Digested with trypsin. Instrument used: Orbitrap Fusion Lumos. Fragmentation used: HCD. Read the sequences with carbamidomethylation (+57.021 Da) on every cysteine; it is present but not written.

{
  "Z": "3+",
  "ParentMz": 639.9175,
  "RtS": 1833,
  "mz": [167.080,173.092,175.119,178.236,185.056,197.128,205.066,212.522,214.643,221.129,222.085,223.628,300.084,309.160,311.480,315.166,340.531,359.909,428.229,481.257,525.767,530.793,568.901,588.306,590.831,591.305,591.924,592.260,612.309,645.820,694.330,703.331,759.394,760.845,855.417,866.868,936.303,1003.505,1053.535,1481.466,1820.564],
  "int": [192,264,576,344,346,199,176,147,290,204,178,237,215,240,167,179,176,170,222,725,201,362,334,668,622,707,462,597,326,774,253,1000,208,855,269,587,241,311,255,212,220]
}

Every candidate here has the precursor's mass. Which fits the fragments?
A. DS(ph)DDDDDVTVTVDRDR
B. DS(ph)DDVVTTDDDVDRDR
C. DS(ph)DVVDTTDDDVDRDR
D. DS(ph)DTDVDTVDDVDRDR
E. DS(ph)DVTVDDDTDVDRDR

Best fit: A

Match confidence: very strong
Annotation:
175.119: y1
223.628: y3^2+
481.257: y8^2+
530.793: y9^2+
588.306: y10^2+
645.820: y11^2+
703.331: y12^2+
760.845: y13^2+
694.330: y12-18^2+
185.056: b2-98
300.084: b3-98